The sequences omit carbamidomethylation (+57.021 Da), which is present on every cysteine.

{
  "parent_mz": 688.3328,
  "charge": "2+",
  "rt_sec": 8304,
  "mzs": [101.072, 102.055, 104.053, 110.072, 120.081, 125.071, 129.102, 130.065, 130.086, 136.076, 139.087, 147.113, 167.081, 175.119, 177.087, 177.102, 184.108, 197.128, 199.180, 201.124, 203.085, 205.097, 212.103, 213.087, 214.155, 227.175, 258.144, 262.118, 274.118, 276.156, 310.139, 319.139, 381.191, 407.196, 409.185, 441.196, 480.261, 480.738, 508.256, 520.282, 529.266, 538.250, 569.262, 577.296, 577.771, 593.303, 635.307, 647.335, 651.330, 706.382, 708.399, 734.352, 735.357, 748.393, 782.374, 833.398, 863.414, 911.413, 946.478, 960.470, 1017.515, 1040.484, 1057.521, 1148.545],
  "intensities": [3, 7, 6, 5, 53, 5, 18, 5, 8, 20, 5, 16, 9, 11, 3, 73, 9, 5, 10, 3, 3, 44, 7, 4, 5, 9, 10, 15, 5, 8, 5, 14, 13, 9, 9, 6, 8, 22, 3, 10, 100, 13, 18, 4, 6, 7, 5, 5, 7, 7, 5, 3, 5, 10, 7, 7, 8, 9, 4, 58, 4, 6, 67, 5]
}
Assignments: 147.113 y1 | 276.156 y2 | 407.196 y3 | 520.282 y4 | 635.307 y5 | 748.393 y6 | 863.414 y7 | 960.470 y8 | 480.738 y8(2+) | 1057.521 y9 | 529.266 y9(2+) | 205.097 b2 | 319.139 b3 | 129.102 y1-H2O | 130.086 y1-NH3 | 258.144 y2-H2O | 577.771 y10-NH3(2+) | 177.102 a2 | 184.108 int(NP-CO) | 212.103 int(NP) | 213.087 int(PD) | 262.118 int(FN) | 310.139 int(PPD) | 441.196 int(PDLD) | 538.250 int(PPDLD) | 651.330 int(PPDLDI) | 102.055 E immonium | 104.053 M immonium | 120.081 F immonium
Best hit: GFNPPDLDIMEK (99%)
Protein: Sarcoplasmic/endoplasmic reticulum calcium ATPase 3 (ATP2A3, Q93084) | Position in protein: 808-819 | Precursor neutral mass: 1374.651 Da | Order not shown by the fragments: G1-F2

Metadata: Organism: Homo sapiens. The sample: material: peripheral blood mononuclear cell nuclear extract; treatment: none (nuclear proteome); extract: nuclear extract, FASP digest; method: label-free, SAX fractionation; fraction: SAX pH 3. Fragmentation: HCD.